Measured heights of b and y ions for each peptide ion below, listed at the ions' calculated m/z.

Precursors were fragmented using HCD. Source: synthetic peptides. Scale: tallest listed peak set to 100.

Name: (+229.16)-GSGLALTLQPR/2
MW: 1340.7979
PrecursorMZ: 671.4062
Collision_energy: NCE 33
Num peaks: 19
175.12 29 y1+
272.17 85 y2+
287.19 41 b1+
374.22 37 b2+
400.23 20 y3+
431.25 24 b3+
513.31 15 y4+
544.33 58 b4+
614.36 34 y5+
615.37 100 b5+
727.45 29 y6+
728.45 88 b6+
798.48 41 y7+
829.50 75 b7+
911.57 8 y8+
942.58 41 b8+
968.59 22 y9+
1055.62 22 y10+
1070.64 68 b9+

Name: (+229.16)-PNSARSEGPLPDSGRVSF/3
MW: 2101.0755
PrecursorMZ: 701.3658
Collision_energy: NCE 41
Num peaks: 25
166.09 13 y1+
253.12 11 y2+
378.22 11 b5++
421.74 4 b6++
432.71 4 y8++
441.27 7 b2+
486.26 13 b7++
514.77 16 b8++
528.30 14 b3+
563.30 16 b9++
565.31 4 y5+
599.34 11 b4+
619.84 26 b10++
652.34 100 y6+
725.88 32 b12++
767.37 11 y7+
769.39 3 b13++
797.90 8 b14++
831.42 3 y16++
864.42 36 y8+
971.51 3 b7+
977.51 3 y9+
1074.56 8 y10+
1131.58 12 y11+
1347.65 5 y13+

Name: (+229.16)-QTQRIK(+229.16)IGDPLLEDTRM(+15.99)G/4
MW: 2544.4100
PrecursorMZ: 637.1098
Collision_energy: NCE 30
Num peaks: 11
480.22 8 y4+
500.31 100 b9+++
570.35 8 b11+++
595.25 2 y5+
608.05 6 b12+++
651.06 3 b13+++
689.41 17 b14+++
724.29 3 y6+
749.96 3 b9++
837.38 2 y7+
1047.51 11 y9+

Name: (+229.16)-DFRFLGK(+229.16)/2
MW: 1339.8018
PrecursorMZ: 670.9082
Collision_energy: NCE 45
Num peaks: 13
345.20 72 b1+
376.28 61 y1+
425.28 5 y5++
433.30 69 y2+
492.27 29 b2+
498.81 100 y6++
546.38 38 y3+
648.37 16 b3+
693.45 49 y4+
795.44 3 b4+
908.52 3 b5+
965.54 12 b6+
996.62 18 y6+

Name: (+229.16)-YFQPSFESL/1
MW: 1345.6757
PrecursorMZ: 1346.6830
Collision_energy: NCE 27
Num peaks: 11
393.23 15 b1+
540.30 21 b2+
668.36 100 b3+
679.33 20 y6+
765.41 2 b4+
807.39 4 y7+
852.45 10 b5+
954.46 2 y8+
999.51 14 b6+
1128.56 25 b7+
1215.59 12 b8+

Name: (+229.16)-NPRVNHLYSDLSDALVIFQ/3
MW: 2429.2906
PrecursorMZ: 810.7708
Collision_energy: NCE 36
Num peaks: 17
147.08 28 y1+
294.14 26 y2+
344.21 4 b1+
407.23 2 y3+
474.27 5 b6++
530.81 12 b7++
612.35 12 b8++
655.86 3 b9++
713.38 45 b10++
769.92 15 b11++
813.43 5 b12++
870.95 100 b13++
892.48 5 y8+
906.47 81 b14++
963.01 28 b15++
1012.54 4 b16++
1060.62 2 b7+

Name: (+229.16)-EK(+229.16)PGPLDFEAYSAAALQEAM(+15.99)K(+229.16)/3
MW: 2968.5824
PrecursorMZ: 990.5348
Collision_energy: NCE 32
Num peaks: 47
297.68 1 y3++
358.74 4 b2++
359.21 5 b1+
376.28 17 y1+
426.23 2 y5++
435.78 3 b4++
482.77 3 y6++
518.29 1 y7++
523.31 12 y2+
540.84 8 b6++
553.81 1 y8++
594.35 23 y3+
598.36 69 b7++
671.89 17 b8++
716.47 16 b2+
723.39 26 y4+
736.41 73 b9++
771.93 100 b10++
851.45 33 y5+
853.46 62 b11++
870.54 3 b4+
896.98 57 b12++
932.50 43 b13++
964.53 26 y6+
968.02 85 b14++
1003.54 58 b15++
1035.57 22 y7+
1060.08 15 b16++
1080.68 3 b6+
1106.61 17 y8+
1124.11 8 b17++
1177.64 9 y9+
1188.63 7 b18++
1195.71 7 b7+
1224.15 3 b19++
1264.68 12 y10+
1297.66 1 b20++
1342.78 2 b8+
1427.74 5 y11+
1471.82 5 b9+
1498.78 3 y12+
1542.86 6 b10+
1705.92 3 b11+
1774.89 2 y14+
1792.95 1 b12+
1863.99 1 b13+
1935.03 1 b14+

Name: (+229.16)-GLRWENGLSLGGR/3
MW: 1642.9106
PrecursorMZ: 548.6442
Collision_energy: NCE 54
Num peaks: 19
175.12 100 y1+
232.14 12 y2+
278.69 23 b3++
287.19 73 b1+
289.16 39 y3+
400.28 51 b2+
402.25 25 y4+
436.25 16 b5++
489.28 41 y5+
493.27 16 b6++
521.79 27 b7++
556.38 5 b3+
578.33 5 b8++
602.36 8 y6+
659.38 16 y7+
773.43 9 y8+
902.47 5 y9+
985.54 4 b6+
1042.56 7 b7+

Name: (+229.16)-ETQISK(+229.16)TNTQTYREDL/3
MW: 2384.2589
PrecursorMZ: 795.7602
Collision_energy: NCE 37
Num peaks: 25
132.10 5 y1+
247.13 3 y2+
359.21 31 b1+
460.26 13 b2+
532.27 5 y4+
573.35 23 b6++
588.32 26 b3+
623.87 15 b7++
680.90 21 b8++
695.34 7 y5+
701.40 18 b4+
731.42 16 b9++
788.44 8 b5+
795.45 100 b10++
799.42 5 y11++
842.94 10 y12++
845.97 16 b11++
899.48 7 y13++
924.44 5 y7+
927.50 10 b12++
963.51 7 y14++
1014.03 16 y15++
1025.49 7 y8+
1139.53 5 y9+
1240.58 8 y10+

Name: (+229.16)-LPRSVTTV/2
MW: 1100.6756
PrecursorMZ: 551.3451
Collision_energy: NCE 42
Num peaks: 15
118.09 13 y1+
219.13 47 y2+
320.18 4 y3+
342.22 22 b4++
343.25 100 b1+
391.76 7 b5++
440.31 3 b2+
442.28 15 b6++
492.81 18 b7++
596.41 1 b3+
662.38 2 y6+
683.44 2 b4+
759.44 36 y7+
782.51 2 b5+
883.56 2 b6+

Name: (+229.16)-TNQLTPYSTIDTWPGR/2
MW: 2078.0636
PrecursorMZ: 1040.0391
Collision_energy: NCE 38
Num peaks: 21
175.12 14 y1+
329.19 32 y3+
331.22 20 b1+
445.26 23 b2+
515.27 12 y4+
573.32 56 b3+
616.32 100 y5+
686.40 44 b4+
731.35 8 y6+
787.45 49 b5+
844.43 3 y7+
945.48 4 y8+
1032.51 6 y9+
1047.57 5 b7+
1134.60 5 b8+
1195.57 3 y10+
1235.65 3 b9+
1292.63 37 y11+
1393.67 11 y12+
1463.76 8 b11+
1506.76 3 y13+

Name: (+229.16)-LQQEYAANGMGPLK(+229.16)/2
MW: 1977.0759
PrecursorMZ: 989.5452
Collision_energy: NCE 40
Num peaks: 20
343.25 63 b1+
376.28 100 y1+
471.31 44 b2+
586.41 49 y3+
599.37 32 b3+
643.43 60 y4+
728.41 48 b4+
774.47 11 y5+
831.50 30 y6+
891.48 46 b5+
945.54 23 y7+
962.51 34 b6+
1016.58 18 y8+
1033.55 20 b7+
1087.61 16 y9+
1147.59 15 b8+
1204.62 22 b9+
1250.68 9 y10+
1335.66 11 b10+
1392.68 8 b11+

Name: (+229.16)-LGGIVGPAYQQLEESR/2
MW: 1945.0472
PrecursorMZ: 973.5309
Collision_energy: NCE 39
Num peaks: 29
175.12 33 y1+
262.15 60 y2+
343.25 57 b1+
391.19 29 y3+
400.28 31 b2+
457.30 97 b3+
520.24 10 y4+
570.38 100 b4+
633.32 11 y5+
669.45 59 b5+
726.47 40 b6+
761.38 8 y6+
823.52 2 b7+
889.44 7 y7+
894.56 28 b8+
1052.50 7 y8+
1057.62 13 b9+
1123.54 4 y9+
1185.68 8 b10+
1220.59 17 y10+
1277.61 39 y11+
1313.74 4 b11+
1376.68 24 y12+
1426.83 2 b12+
1489.76 3 y13+
1546.79 4 y14+
1555.87 1 b13+
1603.81 17 y15+
1771.94 1 b15+

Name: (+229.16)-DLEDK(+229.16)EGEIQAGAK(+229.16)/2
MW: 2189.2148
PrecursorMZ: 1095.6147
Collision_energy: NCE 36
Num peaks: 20
345.20 19 b1+
376.28 46 y1+
447.31 8 y2+
504.33 35 y3+
575.37 30 y4+
587.32 11 b3+
702.35 43 b4+
703.43 17 y5+
744.94 100 y10++
802.46 7 y11++
816.51 10 y6+
923.52 78 y13++
1002.58 26 y8+
1059.61 8 b5+
1131.62 9 y9+
1188.65 11 b6+
1374.72 24 b8+
1487.80 12 b9+
1488.88 11 y10+
1615.86 18 b10+